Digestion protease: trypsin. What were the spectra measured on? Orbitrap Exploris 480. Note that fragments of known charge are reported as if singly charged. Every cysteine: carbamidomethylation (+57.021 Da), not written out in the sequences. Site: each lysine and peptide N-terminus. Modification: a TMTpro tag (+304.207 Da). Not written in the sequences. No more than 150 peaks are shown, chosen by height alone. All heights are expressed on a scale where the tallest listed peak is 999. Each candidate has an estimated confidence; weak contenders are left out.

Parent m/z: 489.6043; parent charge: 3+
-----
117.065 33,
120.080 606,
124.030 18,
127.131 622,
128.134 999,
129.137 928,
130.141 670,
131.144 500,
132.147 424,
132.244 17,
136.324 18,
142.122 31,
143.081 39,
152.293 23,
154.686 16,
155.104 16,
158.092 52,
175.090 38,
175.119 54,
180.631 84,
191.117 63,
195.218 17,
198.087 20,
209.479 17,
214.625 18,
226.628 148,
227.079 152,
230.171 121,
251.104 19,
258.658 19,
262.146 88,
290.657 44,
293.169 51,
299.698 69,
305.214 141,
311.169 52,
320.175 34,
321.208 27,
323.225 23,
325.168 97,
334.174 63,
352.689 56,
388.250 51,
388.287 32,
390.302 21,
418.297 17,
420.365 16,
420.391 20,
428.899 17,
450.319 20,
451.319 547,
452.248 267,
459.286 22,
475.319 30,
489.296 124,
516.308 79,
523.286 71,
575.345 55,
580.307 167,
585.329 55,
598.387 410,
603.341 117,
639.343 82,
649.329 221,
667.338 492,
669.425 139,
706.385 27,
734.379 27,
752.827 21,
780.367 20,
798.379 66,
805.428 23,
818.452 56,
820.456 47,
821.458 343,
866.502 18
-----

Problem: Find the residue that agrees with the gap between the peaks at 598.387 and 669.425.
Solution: Peak-to-peak difference 71.038; matches alanine (A), residue mass 71.037.

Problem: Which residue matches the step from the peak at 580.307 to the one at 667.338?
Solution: Spacing 87.031 -> serine (S), residue mass 87.032.

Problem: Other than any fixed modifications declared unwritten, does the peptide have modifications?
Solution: Yes, oxidation on M1.

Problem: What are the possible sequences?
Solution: {"M(ox)AGSMAFK": "99%"}

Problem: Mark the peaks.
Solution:
| m/z | ion |
|---|---|
| 451.32 | y1 |
| 598.39 | y2 |
| 299.70 | y2++ |
| 669.43 | y3 |
| 452.25 | b1 |
| 523.29 | b2 |
| 580.31 | b3 |
| 667.34 | b4 |
| 798.38 | b5 |
| 459.29 | b2-CH4SO |
| 516.31 | b3-CH4SO |
| 603.34 | b4-CH4SO |
| 649.33 | b4-H2O |
| 734.38 | b5-CH4SO |
| 780.37 | b5-H2O |
| 639.34 | a4 |
| 120.08 | imm. F |
| 305.21 | intact tag |
| 127.13 | tag reporter |
| 128.13 | tag reporter |
| 129.14 | tag reporter |
| 130.14 | tag reporter |
| 131.14 | tag reporter |
| 132.15 | tag reporter |

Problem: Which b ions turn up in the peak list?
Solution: b1, b2, b3, b4 and b5.

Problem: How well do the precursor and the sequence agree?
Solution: theoretical_mz=489.6046; error=-0.5 ppm.

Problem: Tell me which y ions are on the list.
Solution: y1, y2 and y3.